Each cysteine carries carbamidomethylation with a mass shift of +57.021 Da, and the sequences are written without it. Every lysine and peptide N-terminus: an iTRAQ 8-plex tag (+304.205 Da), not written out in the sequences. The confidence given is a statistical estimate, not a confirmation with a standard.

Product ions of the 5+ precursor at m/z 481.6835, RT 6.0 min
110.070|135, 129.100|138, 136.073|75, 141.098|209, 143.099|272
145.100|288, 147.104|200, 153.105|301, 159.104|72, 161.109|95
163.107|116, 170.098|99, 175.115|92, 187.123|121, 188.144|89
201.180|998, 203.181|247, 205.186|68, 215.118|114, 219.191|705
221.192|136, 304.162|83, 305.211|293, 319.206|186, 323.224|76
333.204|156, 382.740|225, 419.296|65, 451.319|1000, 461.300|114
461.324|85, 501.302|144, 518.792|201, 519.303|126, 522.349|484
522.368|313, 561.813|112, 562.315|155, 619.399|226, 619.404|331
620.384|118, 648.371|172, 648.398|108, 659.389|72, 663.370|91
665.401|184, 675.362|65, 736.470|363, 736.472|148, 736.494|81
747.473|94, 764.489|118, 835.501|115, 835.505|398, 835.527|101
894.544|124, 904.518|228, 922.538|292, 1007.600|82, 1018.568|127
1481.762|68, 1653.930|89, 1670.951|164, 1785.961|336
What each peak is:
| m/z | ion |
|---|---|
| 304.162 | int GFV |
| 305.211 | whole tag |
| 333.204 | b3++ |
| 382.740 | b4++ |
| 451.319 | y1 |
| 501.302 | b2-NH3 |
| 518.792 | b7++ |
| 519.303 | b9+++ |
| 522.349 | y2 |
| 562.315 | b8++ |
| 619.404 | y3 |
| 648.371 | b3-NH3 |
| 665.401 | b3 |
| 835.505 | b5 |
| 894.544 | a6 |
| 904.518 | b6-H2O |
| 922.538 | b6 |
| 1018.568 | b7-H2O |
| 1653.930 | b10-NH3 |
| 1670.951 | b10 |
| 1785.961 | b11 |
Rank 1: RGFVASNSKDDPAK [confident]
PTMs: only the fixed ones; Calculated monoisotopic mass: 2403.3638 Da; Neutral mass: 2403.381 Da

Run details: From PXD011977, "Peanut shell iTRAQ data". The biological material was derived from Arachis hypogaea. The sample: run type: fraction series; material: shell; extract: high-pH reversed-phase peptide fraction; itraq channels: mixed treatment conditions. The proteins underwent trypsin digestion. Instrument | TripleTOF 5600.